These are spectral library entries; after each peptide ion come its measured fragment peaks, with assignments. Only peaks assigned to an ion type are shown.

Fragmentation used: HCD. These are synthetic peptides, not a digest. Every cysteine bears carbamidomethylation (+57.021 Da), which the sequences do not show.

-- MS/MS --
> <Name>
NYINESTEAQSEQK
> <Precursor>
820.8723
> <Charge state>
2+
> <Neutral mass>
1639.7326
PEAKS
	129.102  6 y1-H2O
	136.076  28 imm(Y)
	147.112  6 y1
	228.133  5 int IN
	244.091  8 int NE
	250.118  100 a2
	257.160  8 y2-H2O
	258.144  9 y2-NH3
	261.087  5 b2-NH3
	275.170  10 y2
	278.113  35 b2
	313.113  5 int NES-H2O
	331.126  5 int NES
	357.178  5 int INE
	386.202  8 y3-H2O
	391.196  17 b3
	491.245  28 y4
	619.298  10 y5
	690.341  17 y6
	920.427  7 y8
	1007.461  17 y9
	1250.547  14 y11
Chance of being right: 0.99

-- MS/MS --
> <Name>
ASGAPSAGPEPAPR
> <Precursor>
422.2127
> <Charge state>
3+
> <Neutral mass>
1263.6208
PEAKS
	127.086  8 int GP-CO
	131.081  15 a2
	141.065  9 b2-H2O
	141.102  6 int AP-CO
	145.060  5 int SG
	155.081  10 int GP
	159.075  12 b2
	169.096  3 int AP
	175.118  15 y1
	198.087  26 b3-H2O
	199.107  9 int PE-CO
	216.097  11 b3
	220.632  13 y4++
	227.102  20 int PE
	255.144  32 y2-NH3
	259.139  6 a4
	272.171  21 y2
	287.134  9 b4
	313.149  16 int SGAP
	343.210  9 y3
	440.261  100 y4
	551.291  11 y5-H2O
	569.308  5 y5
	581.259  5 b8-H2O
	666.353  7 y6
Chance of being right: 0.99

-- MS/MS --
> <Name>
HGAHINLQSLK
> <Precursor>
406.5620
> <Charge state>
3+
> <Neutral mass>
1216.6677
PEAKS
	110.071  37 imm(H)
	129.102  24 y1-H2O
	130.086  25 y1-NH3
	147.113  39 y1
	195.087  7 b2
	200.138  4 int IN-CO
	202.095  24 b4++
	228.133  8 int IN
	242.149  3 int LQ
	248.114  8 b3-H2O
	258.636  12 b5++
	260.197  4 y2
	266.124  19 b3
	311.171  5 int LQS-H2O
	315.658  68 b6++
	329.181  5 int LQS
	347.229  18 y3
	372.200  24 b7++
	375.187  27 a4
	400.559  4 prec-H2O+++
	400.887  20 prec-NH3+++
	403.183  100 b4
	408.252  4 y7++
	427.227  4 b8-H2O++
	427.717  5 b8-NH3++
	436.229  32 b8++
	443.225  4 int NLQS
	458.258  9 y4-NH3
	470.739  31 b9-H2O++
	475.286  12 y4
	476.783  4 y8++
	477.280  5 y8++ M+1
	479.746  20 b9++
	488.269  4 a5
	516.269  9 b5
	540.809  12 y10++
	588.371  22 y5
	630.310  9 b6
	685.386  7 y6-NH3
	702.412  47 y6
	743.391  13 b7
	815.496  6 y7
Chance of being right: 0.99

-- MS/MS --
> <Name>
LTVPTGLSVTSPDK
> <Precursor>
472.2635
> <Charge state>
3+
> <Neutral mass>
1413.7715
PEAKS
	129.102  17 y1-H2O
	130.086  7 y1-NH3
	147.112  22 y1
	159.112  32 int SV-CO
	169.097  14 int SV-H2O
	171.112  5 int GL
	173.128  15 int TV-CO
	183.111  5 int TV-H2O
	185.091  8 int SP
	187.107  5 int SV
	187.143  23 a2
	197.128  19 b2-H2O
	201.123  10 int TV
	213.087  17 int PD
	215.137  15 b2
	262.139  19 y2
	296.198  7 b3-H2O
	341.181  13 y3-H2O
	359.191  100 y3
	428.214  6 y4-H2O
	446.224  30 y4
	547.271  51 y5
	551.315  7 b6-H2O
	646.340  14 y6
	733.365  25 y7
Chance of being right: 0.99